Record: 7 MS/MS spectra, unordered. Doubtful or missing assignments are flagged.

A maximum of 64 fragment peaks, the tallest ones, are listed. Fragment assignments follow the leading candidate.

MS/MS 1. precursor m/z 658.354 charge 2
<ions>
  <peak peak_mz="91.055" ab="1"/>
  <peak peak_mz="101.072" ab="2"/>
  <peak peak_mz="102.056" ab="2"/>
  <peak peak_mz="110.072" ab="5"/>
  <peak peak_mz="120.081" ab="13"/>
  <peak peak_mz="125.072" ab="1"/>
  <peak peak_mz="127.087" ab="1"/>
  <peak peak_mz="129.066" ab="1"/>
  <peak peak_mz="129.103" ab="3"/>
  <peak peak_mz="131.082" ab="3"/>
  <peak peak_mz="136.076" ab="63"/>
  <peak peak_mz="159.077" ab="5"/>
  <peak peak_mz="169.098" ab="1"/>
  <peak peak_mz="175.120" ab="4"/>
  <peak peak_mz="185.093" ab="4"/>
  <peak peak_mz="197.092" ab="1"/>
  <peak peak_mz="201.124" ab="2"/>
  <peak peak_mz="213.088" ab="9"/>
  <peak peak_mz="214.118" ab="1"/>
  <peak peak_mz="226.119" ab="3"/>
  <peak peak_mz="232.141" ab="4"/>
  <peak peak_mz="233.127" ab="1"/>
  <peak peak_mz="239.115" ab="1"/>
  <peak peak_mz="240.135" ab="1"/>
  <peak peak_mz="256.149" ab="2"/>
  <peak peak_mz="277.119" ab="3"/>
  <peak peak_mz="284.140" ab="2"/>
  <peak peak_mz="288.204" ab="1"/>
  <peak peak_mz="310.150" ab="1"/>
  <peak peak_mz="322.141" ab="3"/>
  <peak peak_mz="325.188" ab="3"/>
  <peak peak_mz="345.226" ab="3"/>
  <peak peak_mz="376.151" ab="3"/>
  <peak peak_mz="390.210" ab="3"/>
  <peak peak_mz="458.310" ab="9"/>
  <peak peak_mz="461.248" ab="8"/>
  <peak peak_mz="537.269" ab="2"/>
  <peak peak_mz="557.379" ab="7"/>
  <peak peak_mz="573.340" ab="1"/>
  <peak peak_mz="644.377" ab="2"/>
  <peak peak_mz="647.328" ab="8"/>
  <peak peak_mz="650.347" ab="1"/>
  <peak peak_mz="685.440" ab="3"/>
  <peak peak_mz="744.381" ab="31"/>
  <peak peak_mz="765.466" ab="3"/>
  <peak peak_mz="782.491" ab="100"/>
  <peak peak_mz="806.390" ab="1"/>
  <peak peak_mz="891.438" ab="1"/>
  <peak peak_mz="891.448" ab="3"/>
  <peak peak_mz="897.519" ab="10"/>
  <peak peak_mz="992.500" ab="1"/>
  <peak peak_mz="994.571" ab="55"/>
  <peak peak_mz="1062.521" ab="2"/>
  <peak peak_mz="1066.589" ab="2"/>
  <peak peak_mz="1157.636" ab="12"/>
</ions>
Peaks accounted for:
m/z 175.120: y(1)
m/z 232.141: y(2)
m/z 345.226: y(3)
m/z 458.310: y(4)
m/z 557.379: y(5)
m/z 685.440: y(6)
m/z 782.491: y(7)
m/z 897.519: y(8)
m/z 994.571: y(9)
m/z 1157.636: y(10)
m/z 159.077: b(2)
m/z 322.141: b(3)
m/z 765.466: y(7)-NH3
m/z 131.082: a(2)
m/z 185.093: internal-PD-CO
m/z 213.088: internal-PD
m/z 226.119: internal-PQ
m/z 325.188: internal-PQV
m/z 376.151: internal-YPD
m/z 537.269: internal-PDPQV
m/z 101.072: imm. Q
m/z 136.076: imm. Y
Proposed peptides: {"SAYPDPQVLIGR": "very strong, 99%"}

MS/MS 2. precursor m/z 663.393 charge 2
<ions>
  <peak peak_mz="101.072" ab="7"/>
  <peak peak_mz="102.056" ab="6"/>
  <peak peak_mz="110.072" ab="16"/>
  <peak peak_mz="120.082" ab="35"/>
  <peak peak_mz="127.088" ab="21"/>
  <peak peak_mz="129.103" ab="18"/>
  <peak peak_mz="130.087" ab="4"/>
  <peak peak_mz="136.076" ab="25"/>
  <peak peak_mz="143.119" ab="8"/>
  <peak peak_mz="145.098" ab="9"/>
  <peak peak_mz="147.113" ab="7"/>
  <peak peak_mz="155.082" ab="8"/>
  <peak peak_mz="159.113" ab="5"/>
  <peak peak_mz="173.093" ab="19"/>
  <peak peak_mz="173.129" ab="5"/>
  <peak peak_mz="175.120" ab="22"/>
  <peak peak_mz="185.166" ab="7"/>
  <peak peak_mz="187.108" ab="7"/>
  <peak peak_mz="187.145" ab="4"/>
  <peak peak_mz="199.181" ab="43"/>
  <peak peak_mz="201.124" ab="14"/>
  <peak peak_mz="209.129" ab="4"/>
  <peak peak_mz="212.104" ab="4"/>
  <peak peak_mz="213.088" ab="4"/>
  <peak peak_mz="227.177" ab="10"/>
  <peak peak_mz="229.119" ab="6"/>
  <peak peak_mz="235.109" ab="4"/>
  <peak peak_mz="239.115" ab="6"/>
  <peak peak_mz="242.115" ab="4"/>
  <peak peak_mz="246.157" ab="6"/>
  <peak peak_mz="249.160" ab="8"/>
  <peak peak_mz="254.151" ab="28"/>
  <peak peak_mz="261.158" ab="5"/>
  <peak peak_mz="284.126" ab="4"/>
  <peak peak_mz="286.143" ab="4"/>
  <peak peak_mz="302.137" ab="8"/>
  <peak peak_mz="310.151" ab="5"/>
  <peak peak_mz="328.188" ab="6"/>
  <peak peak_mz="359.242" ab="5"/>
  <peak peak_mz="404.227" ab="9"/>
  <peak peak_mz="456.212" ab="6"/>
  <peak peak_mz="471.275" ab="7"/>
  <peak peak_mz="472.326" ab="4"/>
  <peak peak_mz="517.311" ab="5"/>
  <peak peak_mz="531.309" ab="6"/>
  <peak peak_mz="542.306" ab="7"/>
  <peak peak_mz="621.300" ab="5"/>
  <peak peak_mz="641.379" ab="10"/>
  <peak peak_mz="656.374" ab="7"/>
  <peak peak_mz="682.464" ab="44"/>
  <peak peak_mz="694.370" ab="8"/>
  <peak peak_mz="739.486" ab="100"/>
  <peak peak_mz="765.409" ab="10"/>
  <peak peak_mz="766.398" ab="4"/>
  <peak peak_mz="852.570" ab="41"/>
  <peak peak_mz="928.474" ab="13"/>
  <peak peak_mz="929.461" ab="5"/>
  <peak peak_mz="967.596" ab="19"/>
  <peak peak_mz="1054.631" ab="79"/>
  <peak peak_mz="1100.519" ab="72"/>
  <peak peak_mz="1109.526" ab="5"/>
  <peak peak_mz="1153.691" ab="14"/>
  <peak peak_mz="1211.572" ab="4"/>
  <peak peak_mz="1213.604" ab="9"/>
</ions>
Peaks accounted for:
m/z 175.120: y(1)
m/z 246.157: y(2)
m/z 359.242: y(3)
m/z 472.326: y(4)
m/z 682.464: y(6)
m/z 739.486: y(7)
m/z 852.570: y(8)
m/z 967.596: y(9)
m/z 1054.631: y(10)
m/z 1153.691: y(11)
m/z 173.093: b(2)
m/z 155.082: b(2)-H2O
m/z 254.151: b(3)-H2O
m/z 456.212: b(5)-H2O
m/z 145.098: a(2)
m/z 159.113: internal-VS-CO
m/z 173.129: internal-TV-CO
m/z 187.108: internal-VS
m/z 199.181: internal-LL-CO
m/z 201.124: internal-TV
m/z 227.177: internal-LL
m/z 229.119: internal-DL
m/z 284.126: internal-VSD-H2O
m/z 286.143: internal-DLG
m/z 302.137: internal-VSD
Proposed peptides: {"ATVSDLGPLLLAR": "very strong, 99%"}

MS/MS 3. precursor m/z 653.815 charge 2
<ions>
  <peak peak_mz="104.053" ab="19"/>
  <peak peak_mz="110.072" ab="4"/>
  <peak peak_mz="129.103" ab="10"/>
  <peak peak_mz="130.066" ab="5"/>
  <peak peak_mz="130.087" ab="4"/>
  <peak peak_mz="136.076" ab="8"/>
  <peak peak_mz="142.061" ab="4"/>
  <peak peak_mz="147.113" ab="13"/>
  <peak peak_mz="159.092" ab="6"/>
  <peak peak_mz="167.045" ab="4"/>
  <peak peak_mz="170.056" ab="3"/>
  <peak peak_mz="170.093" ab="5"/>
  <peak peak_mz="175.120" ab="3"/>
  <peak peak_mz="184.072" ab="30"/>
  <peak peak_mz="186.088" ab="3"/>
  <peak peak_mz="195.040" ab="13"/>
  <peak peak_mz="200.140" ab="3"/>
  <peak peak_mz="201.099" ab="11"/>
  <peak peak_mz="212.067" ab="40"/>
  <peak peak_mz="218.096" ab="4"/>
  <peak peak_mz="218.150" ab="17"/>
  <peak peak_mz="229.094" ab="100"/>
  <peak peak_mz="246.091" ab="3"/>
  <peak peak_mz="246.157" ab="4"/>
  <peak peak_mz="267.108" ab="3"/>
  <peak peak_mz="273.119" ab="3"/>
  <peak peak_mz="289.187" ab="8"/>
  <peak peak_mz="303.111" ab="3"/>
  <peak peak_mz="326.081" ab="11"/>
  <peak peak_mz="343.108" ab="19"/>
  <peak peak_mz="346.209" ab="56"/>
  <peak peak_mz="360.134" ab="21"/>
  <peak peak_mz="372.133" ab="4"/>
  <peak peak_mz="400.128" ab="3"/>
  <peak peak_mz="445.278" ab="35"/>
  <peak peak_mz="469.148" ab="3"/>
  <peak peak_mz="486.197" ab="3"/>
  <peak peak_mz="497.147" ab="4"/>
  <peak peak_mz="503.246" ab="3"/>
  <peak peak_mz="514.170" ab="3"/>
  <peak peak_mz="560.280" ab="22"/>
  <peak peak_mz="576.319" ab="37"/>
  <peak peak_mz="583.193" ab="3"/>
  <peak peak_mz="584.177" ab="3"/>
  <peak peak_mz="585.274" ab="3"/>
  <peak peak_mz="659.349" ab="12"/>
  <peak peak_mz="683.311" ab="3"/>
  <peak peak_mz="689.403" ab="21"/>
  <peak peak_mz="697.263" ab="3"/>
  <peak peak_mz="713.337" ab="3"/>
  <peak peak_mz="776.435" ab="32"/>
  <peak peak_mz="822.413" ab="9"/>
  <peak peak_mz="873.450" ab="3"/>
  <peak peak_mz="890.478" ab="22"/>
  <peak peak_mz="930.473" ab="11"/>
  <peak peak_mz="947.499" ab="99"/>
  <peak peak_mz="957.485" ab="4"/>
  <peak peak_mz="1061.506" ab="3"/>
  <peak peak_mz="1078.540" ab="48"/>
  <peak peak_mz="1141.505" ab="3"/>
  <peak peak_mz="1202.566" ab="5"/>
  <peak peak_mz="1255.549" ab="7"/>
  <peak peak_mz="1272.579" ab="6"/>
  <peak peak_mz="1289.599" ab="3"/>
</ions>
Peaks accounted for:
m/z 147.113: y(1)
m/z 218.150: y(2)
m/z 289.187: y(3)
m/z 346.209: y(4)
m/z 445.278: y(5)
m/z 576.319: y(6)
m/z 689.403: y(7)
m/z 776.435: y(8)
m/z 890.478: y(9)
m/z 947.499: y(10)
m/z 1078.540: y(11)
m/z 229.094: b(2)
m/z 360.134: b(3)
m/z 129.103: y(1)-H2O
m/z 130.087: y(1)-NH3
m/z 200.140: y(2)-H2O
m/z 873.450: y(9)-NH3
m/z 930.473: y(10)-NH3
m/z 1061.506: y(11)-NH3
m/z 212.067: b(2)-NH3
m/z 343.108: b(3)-NH3
m/z 400.128: b(4)-NH3
m/z 514.170: b(5)-NH3
m/z 201.099: a(2)
m/z 218.096: internal-NM-CO
m/z 246.091: internal-NM
m/z 303.111: internal-NMG
m/z 104.053: imm. M
Proposed peptides: {"NNMGNSLMVGAAK": "very strong, 99%"}

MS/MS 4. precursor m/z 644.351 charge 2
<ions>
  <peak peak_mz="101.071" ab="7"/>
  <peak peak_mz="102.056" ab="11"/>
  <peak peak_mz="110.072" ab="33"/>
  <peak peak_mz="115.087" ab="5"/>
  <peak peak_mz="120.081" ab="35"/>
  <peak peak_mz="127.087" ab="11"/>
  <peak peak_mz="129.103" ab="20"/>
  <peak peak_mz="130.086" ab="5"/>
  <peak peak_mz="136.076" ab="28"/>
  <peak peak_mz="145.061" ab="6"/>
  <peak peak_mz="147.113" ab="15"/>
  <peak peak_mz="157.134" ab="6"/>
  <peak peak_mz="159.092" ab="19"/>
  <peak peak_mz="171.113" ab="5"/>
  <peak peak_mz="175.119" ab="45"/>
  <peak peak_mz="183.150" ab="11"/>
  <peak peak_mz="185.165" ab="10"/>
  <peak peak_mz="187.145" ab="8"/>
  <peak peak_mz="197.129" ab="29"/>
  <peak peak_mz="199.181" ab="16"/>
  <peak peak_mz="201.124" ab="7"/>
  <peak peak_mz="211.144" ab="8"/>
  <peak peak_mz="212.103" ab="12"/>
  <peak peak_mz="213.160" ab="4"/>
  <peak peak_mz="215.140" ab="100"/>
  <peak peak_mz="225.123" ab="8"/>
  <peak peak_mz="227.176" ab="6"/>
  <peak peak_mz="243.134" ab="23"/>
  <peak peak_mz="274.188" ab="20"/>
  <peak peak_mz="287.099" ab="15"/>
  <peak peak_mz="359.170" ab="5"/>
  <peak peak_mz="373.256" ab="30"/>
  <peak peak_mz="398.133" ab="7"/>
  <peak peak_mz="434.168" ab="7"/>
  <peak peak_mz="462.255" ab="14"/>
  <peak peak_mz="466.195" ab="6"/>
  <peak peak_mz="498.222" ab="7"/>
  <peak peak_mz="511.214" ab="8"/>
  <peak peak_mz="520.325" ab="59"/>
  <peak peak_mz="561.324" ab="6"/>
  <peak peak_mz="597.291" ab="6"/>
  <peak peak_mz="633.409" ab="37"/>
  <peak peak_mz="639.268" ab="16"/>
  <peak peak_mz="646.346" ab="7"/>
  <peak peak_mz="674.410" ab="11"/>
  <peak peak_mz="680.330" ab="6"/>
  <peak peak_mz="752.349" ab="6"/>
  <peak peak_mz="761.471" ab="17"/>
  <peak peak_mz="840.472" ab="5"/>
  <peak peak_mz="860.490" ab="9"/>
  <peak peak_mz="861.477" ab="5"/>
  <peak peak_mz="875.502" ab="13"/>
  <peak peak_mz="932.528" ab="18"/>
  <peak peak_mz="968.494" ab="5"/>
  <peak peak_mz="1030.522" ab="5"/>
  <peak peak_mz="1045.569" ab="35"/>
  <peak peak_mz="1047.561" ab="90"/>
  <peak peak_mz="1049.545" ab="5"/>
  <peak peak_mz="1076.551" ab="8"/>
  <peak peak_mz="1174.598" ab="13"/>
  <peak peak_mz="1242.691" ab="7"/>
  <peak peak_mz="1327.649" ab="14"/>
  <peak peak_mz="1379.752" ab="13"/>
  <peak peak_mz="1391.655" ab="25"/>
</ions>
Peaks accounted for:
m/z 147.113: y(1)
m/z 462.255: y(4)
m/z 561.324: y(5)
m/z 674.410: y(6)
m/z 860.490: y(7)
m/z 1045.569: y(10)
m/z 1174.598: y(11)
m/z 243.134: b(2)
m/z 129.103: y(1)-H2O
m/z 130.086: y(1)-NH3
m/z 225.123: b(2)-H2O
m/z 215.140: a(2)
m/z 102.056: imm. E
m/z 159.092: imm. W
Proposed peptides: {"IEGGAWLVDTVK": "very strong, 99%"}

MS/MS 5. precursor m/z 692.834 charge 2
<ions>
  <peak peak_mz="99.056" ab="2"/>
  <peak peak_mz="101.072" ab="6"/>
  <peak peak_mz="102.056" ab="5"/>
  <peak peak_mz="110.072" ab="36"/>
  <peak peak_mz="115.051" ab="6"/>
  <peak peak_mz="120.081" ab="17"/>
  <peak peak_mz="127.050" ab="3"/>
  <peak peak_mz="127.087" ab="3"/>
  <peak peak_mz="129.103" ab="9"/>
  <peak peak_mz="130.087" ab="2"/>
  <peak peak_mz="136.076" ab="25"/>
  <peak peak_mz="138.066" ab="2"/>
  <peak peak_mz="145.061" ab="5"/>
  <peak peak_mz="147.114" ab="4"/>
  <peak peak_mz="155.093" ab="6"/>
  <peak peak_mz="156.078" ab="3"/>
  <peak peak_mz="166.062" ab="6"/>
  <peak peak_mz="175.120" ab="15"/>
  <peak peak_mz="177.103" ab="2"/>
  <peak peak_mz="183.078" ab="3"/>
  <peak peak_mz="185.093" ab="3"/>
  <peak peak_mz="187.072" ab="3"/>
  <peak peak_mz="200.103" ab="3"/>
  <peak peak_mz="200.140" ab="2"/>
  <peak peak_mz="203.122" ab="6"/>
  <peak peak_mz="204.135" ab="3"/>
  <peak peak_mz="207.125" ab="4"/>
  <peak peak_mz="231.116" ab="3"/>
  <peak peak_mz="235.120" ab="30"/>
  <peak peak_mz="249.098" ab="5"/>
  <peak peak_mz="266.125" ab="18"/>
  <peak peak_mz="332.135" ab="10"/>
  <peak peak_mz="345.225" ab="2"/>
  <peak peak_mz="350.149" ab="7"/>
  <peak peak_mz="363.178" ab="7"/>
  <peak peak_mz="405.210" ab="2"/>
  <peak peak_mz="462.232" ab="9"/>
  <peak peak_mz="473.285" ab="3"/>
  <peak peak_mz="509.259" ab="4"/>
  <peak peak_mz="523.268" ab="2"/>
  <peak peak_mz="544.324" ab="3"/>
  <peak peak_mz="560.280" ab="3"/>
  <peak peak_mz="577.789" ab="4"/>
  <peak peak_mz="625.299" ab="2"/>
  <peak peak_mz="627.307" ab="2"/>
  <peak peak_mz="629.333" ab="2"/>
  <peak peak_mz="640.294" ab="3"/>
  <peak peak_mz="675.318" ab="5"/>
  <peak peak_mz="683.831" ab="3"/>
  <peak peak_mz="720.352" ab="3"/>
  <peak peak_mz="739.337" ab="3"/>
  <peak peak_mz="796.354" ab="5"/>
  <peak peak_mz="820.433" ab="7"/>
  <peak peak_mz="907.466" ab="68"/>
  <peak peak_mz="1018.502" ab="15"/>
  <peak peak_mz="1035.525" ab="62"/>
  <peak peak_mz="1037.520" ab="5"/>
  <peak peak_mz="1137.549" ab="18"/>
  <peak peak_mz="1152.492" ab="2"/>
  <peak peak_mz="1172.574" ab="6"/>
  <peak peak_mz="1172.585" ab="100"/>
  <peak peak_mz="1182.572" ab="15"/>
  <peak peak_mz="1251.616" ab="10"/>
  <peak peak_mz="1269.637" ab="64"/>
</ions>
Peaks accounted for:
m/z 175.120: y(1)
m/z 345.225: y(3)
m/z 473.285: y(4)
m/z 544.324: y(5)
m/z 820.433: y(7)
m/z 907.466: y(8)
m/z 1035.525: y(9)
m/z 1172.585: y(10)
m/z 1269.637: y(11)
m/z 350.149: b(3)
m/z 1018.502: y(9)-NH3
m/z 509.259: y(9)-H2O++
m/z 577.789: y(10)-H2O++
m/z 1251.616: y(11)-H2O
m/z 332.135: b(3)-H2O
m/z 185.093: a(2)
m/z 683.831: precursor-H2O++
m/z 200.103: internal-AQ
m/z 207.125: internal-PH-CO
m/z 235.120: internal-PH
m/z 266.125: internal-HQ
m/z 363.178: internal-PHQ
m/z 101.072: imm. Q
m/z 102.056: imm. E
m/z 110.072: imm. H
m/z 120.081: imm. F
Proposed peptides: {"DPHQSEFAQAVR": "very strong, 99%"}

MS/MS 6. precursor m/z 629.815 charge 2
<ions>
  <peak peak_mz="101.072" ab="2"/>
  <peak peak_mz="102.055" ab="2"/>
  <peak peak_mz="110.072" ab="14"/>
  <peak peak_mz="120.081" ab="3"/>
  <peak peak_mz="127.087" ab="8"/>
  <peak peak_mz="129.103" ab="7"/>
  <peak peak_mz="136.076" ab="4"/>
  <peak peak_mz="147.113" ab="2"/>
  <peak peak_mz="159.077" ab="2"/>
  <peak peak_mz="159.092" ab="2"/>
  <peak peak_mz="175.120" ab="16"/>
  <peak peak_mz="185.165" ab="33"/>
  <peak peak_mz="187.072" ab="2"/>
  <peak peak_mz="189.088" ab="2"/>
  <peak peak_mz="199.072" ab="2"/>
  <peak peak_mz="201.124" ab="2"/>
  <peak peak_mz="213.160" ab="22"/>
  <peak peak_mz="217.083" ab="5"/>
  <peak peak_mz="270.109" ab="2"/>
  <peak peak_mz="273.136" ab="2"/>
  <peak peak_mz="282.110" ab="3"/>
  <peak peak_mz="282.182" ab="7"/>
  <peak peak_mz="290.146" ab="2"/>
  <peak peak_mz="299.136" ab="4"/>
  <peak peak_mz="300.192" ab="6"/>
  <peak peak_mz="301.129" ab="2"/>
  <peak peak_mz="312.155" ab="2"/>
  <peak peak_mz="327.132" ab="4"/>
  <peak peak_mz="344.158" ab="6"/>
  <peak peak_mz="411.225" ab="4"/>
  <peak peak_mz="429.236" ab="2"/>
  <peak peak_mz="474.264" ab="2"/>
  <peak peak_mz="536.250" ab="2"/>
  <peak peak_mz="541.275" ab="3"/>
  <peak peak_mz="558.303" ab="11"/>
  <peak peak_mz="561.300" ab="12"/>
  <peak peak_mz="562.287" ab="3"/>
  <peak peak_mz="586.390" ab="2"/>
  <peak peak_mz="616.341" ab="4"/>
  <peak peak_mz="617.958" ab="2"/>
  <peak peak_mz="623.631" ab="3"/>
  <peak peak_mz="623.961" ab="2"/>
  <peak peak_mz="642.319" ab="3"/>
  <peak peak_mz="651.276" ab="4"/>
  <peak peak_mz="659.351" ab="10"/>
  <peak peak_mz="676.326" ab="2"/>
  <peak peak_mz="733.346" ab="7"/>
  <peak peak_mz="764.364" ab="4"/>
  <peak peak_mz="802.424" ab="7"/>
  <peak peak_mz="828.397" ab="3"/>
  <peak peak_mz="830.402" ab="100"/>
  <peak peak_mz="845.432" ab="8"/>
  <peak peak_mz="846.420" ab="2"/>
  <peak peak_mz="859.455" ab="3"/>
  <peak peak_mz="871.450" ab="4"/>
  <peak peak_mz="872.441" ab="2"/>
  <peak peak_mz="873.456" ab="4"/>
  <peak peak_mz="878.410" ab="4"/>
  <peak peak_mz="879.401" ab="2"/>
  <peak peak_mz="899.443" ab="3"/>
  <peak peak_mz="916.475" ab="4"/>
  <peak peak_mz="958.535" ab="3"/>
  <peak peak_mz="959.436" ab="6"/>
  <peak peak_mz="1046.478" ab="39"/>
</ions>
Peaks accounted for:
m/z 175.120: y(1)
m/z 290.146: y(2)
m/z 474.264: y(4)
m/z 561.300: y(5)
m/z 676.326: y(6)
m/z 733.346: y(7)
m/z 830.402: y(8)
m/z 959.436: y(9)
m/z 1046.478: y(10)
m/z 213.160: b(2)
m/z 300.192: b(3)
m/z 429.236: b(4)
m/z 282.182: b(3)-H2O
m/z 411.225: b(4)-H2O
m/z 185.165: a(2)
m/z 159.077: internal-SA
m/z 189.088: internal-SE-CO
m/z 199.072: internal-SE-H2O
m/z 201.124: internal-LS
m/z 217.083: internal-SE
m/z 270.109: internal-PGD
m/z 102.055: imm. E
Proposed peptides: {"VLSEPGDSAIDR": "weak, 50%", "VISEPGDSAIDR": "weak, 50%"}

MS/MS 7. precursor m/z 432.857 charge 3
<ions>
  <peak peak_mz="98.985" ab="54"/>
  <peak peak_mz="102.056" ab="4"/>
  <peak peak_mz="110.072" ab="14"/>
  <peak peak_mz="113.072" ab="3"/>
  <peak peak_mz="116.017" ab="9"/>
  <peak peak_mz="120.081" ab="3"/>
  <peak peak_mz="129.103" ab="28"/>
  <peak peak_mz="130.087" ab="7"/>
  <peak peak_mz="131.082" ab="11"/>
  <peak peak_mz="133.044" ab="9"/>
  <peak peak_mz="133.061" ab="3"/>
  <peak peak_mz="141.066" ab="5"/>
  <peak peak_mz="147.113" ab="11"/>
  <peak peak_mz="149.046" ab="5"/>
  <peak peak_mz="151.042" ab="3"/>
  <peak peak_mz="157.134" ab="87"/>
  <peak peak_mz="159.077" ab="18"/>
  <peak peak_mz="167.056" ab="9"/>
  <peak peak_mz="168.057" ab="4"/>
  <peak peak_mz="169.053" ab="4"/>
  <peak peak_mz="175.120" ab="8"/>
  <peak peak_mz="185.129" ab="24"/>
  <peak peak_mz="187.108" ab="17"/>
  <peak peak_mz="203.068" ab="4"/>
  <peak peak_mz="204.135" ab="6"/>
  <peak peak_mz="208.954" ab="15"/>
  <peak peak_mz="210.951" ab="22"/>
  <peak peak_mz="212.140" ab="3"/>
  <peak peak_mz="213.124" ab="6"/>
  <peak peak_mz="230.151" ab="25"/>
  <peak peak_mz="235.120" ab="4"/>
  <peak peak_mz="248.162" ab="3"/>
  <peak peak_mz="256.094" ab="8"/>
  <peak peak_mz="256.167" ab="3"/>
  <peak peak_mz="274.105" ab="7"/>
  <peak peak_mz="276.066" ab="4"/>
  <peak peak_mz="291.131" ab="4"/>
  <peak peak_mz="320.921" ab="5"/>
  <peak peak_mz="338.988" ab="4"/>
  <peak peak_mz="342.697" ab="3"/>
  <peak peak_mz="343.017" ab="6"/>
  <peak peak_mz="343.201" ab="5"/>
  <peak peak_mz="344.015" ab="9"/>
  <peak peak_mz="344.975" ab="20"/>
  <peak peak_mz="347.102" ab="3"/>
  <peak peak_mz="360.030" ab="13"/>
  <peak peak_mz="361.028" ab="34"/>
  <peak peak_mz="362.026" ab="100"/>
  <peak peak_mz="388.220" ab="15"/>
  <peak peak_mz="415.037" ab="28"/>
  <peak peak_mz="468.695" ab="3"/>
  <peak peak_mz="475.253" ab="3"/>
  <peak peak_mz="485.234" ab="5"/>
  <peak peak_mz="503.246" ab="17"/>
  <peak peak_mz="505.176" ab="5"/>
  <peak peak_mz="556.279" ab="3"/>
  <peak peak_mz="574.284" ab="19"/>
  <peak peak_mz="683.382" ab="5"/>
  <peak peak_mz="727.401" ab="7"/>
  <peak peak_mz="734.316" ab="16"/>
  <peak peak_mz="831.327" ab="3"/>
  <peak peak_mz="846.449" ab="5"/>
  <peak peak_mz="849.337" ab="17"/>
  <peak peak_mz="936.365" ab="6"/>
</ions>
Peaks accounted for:
m/z 175.120: y(1)
m/z 936.365: b(8)
m/z 102.056: imm. E
Proposed peptides: {"LGEM[Oxidation]DM[Oxidation]INGER": "weak, 45%"}

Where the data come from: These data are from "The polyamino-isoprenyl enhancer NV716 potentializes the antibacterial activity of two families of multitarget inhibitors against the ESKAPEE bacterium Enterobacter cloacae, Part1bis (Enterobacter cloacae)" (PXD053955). The sample derives from Enterobacter cloacae. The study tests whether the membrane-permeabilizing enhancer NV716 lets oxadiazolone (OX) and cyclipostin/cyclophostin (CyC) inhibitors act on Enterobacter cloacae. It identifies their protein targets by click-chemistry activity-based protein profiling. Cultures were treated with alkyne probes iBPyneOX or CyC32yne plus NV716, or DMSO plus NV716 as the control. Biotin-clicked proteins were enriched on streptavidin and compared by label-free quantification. Digestion: trypsin. Tandem mass spectra were obtained on Q Exactive Plus. Charge deconvolution was applied to those fragments whose charge was readable.